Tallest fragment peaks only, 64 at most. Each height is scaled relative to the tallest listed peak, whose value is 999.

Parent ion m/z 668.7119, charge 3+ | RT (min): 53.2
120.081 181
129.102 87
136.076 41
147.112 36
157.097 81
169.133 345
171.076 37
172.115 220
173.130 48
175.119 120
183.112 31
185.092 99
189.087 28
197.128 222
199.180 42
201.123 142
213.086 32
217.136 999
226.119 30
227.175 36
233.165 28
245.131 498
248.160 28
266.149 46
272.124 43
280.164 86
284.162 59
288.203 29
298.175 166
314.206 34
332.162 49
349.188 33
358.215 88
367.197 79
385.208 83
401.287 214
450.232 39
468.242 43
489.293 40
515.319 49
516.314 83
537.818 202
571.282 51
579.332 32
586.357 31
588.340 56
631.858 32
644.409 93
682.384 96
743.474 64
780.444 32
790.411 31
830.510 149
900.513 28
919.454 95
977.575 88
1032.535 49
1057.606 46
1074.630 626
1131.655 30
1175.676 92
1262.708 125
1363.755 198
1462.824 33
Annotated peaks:
- 175.119: y1 +R
- 288.203: y2 +L
- 401.287: y3 +I
- 516.314: y4 +D
- 644.409: y5 +K
- 743.474: y6 +V
- 830.510: y7 +S
- 977.575: y8 +F
- 489.293: y8++
- 1074.630: y9 +P
- 537.818: y9++
- 1175.676: y10 +T
- 588.340: y10++
- 1262.708: y11 +S
- 631.858: y11++
- 1363.755: y12 +T
- 682.384: y12++
- 1462.824: y13 +V
- 780.444: y14++ +P
- 245.131: b2 +ML
- 358.215: b3 +L
- 1057.606: y9-NH3
- 579.332: y10-H2O++
- 217.136: a2
- 157.097: SP-CO internal
- 169.133: PV-CO internal
- 171.076: TS-H2O internal
- 173.130: LS-CO internal
- 183.112: LS-H2O internal
- 185.092: SP internal
- 189.087: TS internal
- 197.128: PV internal
- 199.180: LL-CO internal
- 201.123: LS internal
- 227.175: LL internal
- 266.149: SPV-H2O internal
- 280.164: LSP-H2O internal
- 284.162: SPV internal
- 298.175: LSP internal
- 314.206: LLS internal
- 332.162: PFS internal
- 385.208: SPVT internal
- 120.081: F immonium
ID: MLLSPVTSTPFSVKDILR
Conf.: secure
PTMs: none | Chemical formula: C91H154N22O26S | Precursor error: +0.7 ppm | Intensity explained: 84% | Bond coverage: 16 of 17 | Neutral mass: 2003.114 Da

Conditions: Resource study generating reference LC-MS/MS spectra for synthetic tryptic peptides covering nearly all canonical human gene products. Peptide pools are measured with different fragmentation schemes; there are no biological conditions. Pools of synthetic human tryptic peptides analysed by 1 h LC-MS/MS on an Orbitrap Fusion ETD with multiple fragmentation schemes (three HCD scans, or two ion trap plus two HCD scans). Sample conditions: run type: standard. The fragmentation method was HCD. The peptides are synthetic standards.